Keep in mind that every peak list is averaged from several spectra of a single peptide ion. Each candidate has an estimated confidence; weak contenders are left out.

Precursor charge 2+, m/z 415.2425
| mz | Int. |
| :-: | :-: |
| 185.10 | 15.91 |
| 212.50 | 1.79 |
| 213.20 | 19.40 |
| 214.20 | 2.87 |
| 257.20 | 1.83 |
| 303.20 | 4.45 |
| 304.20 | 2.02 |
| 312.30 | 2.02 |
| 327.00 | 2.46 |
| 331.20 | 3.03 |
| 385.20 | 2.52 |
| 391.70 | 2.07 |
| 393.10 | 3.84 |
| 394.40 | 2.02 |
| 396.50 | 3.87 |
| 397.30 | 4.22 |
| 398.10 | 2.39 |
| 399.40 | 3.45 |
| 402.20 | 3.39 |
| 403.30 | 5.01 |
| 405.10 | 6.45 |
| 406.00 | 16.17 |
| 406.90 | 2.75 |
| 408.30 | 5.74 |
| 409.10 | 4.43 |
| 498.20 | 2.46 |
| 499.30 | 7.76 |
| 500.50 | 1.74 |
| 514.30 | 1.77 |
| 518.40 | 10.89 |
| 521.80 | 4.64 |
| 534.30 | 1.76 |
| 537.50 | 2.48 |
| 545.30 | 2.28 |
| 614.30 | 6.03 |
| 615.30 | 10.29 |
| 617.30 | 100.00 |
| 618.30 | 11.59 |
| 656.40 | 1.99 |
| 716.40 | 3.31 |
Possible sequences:
1. IVVDVER | firm, 99%
PTMs: none
Protein: U1 small nuclear ribonucleoprotein 70 kDa homolog (usp101, O13829)
Taxon: Schizosaccharomyces pombe
Stretches of unproven order: E6-R7
Interpreted peaks: 304.20 is y2; 403.30 is y3; 518.40 is y4; 617.30 is y5; 716.40 is y6; 213.20 is b2; 312.30 is b3; 385.20 is y3-18; 185.10 is a2; 406.00 is parent-18^2; 618.30 is y5 isotope

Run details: This one is from Schizosaccharomyces pombe. Frag. method: CID. Fragments were measured at unit resolution, so match them within 0.5 m/z.